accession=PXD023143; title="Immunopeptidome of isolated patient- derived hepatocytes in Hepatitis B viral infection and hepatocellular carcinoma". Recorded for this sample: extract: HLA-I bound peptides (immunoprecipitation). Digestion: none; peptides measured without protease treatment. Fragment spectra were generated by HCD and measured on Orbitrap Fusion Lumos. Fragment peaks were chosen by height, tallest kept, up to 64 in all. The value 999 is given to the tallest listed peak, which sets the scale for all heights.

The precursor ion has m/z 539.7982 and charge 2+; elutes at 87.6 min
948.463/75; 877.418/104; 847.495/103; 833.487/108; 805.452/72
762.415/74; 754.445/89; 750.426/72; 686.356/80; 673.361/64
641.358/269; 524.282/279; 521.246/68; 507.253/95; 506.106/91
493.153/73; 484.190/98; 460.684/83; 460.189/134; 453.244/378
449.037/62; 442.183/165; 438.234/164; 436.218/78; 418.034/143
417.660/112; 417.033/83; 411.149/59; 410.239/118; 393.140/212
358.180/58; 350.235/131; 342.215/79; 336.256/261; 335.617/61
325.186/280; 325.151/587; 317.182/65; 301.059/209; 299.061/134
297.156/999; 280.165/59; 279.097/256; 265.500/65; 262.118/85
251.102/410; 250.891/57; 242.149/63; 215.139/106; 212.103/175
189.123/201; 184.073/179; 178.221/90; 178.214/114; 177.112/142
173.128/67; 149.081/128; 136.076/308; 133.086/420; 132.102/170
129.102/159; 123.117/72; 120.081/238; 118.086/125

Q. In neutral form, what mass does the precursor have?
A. Mass (neutral) 1077.582 Da, computed as (m/z − 1.00728) × 2.

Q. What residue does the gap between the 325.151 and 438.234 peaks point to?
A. The separation is 113.083, consistent with leucine or isoleucine (L/I) at residue mass 113.084.

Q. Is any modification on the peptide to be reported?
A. Yes; cyclisation to pyroglutamate on the N-terminus.

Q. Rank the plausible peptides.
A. (pyro)-QGGVLPNIQAV
Reliability: high, 99%
Next best: none close

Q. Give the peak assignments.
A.
m/z 118.086: y1+
m/z 189.123: y2+
m/z 297.156: a4+
m/z 317.182: y3+
m/z 325.151: b4+
m/z 410.239: a5+
m/z 438.234: b5+
m/z 641.358: y6+
m/z 754.445: y7+
m/z 762.415: b8+